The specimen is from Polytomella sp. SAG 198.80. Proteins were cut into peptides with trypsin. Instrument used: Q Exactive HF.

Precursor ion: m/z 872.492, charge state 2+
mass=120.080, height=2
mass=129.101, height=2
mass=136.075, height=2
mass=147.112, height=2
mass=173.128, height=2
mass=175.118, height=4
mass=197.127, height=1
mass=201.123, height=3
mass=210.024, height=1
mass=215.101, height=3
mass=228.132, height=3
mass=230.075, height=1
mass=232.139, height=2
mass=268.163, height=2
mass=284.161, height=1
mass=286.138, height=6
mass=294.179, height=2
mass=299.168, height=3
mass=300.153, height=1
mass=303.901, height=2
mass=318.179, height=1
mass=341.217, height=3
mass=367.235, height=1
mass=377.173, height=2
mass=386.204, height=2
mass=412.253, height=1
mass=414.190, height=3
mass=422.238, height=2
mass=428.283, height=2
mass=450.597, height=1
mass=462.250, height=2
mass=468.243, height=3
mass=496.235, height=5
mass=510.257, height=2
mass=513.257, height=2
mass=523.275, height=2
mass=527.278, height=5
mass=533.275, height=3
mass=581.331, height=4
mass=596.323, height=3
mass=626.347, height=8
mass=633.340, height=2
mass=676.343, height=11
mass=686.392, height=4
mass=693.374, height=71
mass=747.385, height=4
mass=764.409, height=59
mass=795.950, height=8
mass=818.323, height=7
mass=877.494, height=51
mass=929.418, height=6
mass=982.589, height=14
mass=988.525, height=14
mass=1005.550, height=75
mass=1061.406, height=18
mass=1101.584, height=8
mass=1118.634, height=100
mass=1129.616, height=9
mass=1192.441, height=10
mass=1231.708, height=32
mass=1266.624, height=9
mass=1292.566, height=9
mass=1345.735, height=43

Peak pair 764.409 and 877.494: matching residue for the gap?
Observed 113.085, residue mass 113.084, matched to leucine or isoleucine (L/I).

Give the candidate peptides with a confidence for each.
VDALNLLQLAPGGHLGR (prob. 0.99)

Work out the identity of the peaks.
y1 (175.12), b2 (215.10), internal LN (228.13), y2 (232.14), b3 (286.14), internal ALN (299.17), internal DAL (300.15), internal LNL (341.22), internal ALNL (412.25), b5-NH3 (496.24), y6 (596.32), b6 (626.35), y7-NH3 (676.34), y7 (693.37), y8-NH3 (747.39), y8 (764.41), y9 (877.49), y10-NH3 (988.53), y10 (1005.55), y11 (1118.63), y12 (1231.71)

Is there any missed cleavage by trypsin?
Missed sites: 0.